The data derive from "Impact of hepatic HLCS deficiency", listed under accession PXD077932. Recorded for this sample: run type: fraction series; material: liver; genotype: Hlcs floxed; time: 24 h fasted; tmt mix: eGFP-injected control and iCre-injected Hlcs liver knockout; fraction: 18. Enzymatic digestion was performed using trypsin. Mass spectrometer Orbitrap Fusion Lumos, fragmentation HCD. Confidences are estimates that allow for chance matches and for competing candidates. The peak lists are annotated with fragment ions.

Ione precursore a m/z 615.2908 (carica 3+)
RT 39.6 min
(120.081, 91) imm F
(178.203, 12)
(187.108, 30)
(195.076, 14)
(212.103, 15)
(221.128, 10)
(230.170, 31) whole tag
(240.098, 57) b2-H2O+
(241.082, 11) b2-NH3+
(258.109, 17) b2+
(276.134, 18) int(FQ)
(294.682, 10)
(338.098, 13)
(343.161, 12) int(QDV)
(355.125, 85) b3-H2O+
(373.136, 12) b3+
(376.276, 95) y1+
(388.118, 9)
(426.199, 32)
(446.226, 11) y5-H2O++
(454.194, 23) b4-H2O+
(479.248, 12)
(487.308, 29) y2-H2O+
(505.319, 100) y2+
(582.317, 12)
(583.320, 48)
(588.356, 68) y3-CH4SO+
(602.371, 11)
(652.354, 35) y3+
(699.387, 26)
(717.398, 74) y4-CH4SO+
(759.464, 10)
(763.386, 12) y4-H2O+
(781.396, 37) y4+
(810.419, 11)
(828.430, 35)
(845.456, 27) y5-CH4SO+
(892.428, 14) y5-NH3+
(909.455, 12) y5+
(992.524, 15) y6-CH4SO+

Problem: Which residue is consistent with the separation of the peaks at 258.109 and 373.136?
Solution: Delta = 115.027; match: aspartate (D) (residue mass 115.027).

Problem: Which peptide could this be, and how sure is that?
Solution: {"EQDVQSTFQEM(ox)EK(tmt)": 0.99}